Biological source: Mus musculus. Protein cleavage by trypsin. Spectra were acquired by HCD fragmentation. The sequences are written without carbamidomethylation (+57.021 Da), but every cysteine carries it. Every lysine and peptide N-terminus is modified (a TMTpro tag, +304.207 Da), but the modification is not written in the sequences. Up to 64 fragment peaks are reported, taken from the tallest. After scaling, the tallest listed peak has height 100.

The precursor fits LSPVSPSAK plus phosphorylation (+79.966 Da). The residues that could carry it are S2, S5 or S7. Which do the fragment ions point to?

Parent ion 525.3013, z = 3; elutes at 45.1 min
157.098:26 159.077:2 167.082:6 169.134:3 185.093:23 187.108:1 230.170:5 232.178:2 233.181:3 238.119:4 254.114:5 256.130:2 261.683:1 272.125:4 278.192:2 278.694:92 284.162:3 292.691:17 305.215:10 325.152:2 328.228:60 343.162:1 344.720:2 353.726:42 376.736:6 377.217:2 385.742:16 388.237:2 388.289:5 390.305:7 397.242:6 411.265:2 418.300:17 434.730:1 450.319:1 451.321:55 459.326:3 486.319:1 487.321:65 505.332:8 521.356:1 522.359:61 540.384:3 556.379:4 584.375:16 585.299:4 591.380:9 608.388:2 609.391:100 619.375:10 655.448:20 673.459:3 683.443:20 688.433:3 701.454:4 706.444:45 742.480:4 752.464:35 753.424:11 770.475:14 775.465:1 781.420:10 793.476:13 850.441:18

The site is S2, that is, LS[Phospho]PVSPSAK. Take y5^2 at 397.242, b4 at 781.420 and y5 at 793.476: this evidence fits S2 and not S5. S2 fits y4^2 at 353.726, y3 at 609.391 and y4 at 706.444; the alternative, S7, fails to.

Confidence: 0.99
Labelled peaks:
- 157.098: int SP-28
- 159.077: int SA
- 167.082: int SP-18
- 185.093: int SP
- 187.108: int VS
- 238.119: int PSA-18
- 254.114: int SPS-18
- 256.130: int PSA
- 261.683: y2^2
- 272.125: int SPS
- 284.162: int PVS
- 305.215: whole tag
- 343.162: int SPSA
- 344.720: y4-18^2
- 353.726: y4^2
- 388.237: y5-18^2
- 390.305: a1
- 397.242: y5^2
- 418.300: b1
- 451.321: y1
- 487.321: b2-98
- 505.332: y2-17
- 522.359: y2
- 584.375: b3-98
- 585.299: b2
- 591.380: y3-18
- 609.391: y3
- 683.443: b4-98
- 688.433: y4-18
- 706.444: y4
- 753.424: a4
- 770.475: b5-98
- 775.465: y5-18
- 781.420: b4
- 793.476: y5
- 850.441: b5-18